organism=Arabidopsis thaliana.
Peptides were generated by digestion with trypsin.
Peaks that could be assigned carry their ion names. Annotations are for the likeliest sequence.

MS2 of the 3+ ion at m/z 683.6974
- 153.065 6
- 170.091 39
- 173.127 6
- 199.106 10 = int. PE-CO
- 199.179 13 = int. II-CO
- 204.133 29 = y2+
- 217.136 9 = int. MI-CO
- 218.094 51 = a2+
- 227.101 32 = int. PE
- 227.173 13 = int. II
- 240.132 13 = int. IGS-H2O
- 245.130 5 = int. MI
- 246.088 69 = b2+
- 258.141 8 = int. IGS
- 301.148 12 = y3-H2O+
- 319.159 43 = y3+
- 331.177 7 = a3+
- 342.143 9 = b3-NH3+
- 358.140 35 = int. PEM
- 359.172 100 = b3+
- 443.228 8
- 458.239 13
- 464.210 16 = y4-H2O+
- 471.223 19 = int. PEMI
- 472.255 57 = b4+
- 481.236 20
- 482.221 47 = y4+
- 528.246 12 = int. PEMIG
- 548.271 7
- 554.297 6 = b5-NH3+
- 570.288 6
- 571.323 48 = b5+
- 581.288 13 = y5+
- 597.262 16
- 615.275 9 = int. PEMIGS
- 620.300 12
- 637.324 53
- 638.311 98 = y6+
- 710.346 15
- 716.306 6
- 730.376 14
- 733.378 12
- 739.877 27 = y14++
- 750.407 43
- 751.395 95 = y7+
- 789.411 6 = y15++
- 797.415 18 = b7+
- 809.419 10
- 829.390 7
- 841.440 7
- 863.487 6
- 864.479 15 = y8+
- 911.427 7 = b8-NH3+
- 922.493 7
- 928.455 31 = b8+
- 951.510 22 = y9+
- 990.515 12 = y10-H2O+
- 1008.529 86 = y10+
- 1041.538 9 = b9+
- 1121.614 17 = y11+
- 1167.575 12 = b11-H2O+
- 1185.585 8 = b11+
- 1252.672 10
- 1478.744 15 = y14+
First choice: NMIIVPEMIGSIIGVYN[+0.9840]GK
Reliability: 99%
Runners-up: nothing close
Elemental formula: C92H153N21O27S2; Theoretical neutral mass: 2048.0686 Da; Precursor error: +0.9 ppm; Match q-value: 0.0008; Neutral mass: 2048.070 Da; Residues whose order the peaks leave open: N1-M2, P6-E7, G18-K19